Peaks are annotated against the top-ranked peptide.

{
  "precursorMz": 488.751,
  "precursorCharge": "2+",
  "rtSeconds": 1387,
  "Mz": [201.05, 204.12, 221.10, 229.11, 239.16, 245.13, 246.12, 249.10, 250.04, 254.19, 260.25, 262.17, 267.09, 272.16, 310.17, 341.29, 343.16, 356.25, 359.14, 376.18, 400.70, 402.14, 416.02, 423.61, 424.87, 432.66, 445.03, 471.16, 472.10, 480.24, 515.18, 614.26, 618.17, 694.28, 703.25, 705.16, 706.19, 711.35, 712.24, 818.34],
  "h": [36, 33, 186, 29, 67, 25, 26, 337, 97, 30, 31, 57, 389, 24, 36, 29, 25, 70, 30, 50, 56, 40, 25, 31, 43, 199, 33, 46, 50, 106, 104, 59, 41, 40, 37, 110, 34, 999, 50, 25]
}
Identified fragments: {"y2": 262.17, "y3": 376.18, "y5": 618.17, "y6": 705.16, "y7": 818.34, "b3": 272.16, "b5": 472.10, "y6 M+1": 706.19}
Match: ASISIENDK
ID confidence: good, 90%
Modifications: none | Chemical formula: C40H69N11O17 | Theoretical neutral mass: 975.4873 Da | Intensity explained: 10% | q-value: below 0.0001 | From protein: Sensor histidine kinase CssS (cssS, O32193) | Position in protein: 432-440 | Organism: Bacillus subtilis | Observed mass: 975.487 Da

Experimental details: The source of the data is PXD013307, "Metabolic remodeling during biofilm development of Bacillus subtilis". The sample is from Bacillus subtilis subsp. subtilis NCIB 3610 = ATCC 6051 = DSM 10. The sample: strain: NCIB 3610; material: pellicle biofilm cells; time: 28 h. Peptides were produced with trypsin as the protease. The technique used to fragment the peptides was HCD. Fragments were measured at unit resolution, so match them within 0.5 m/z.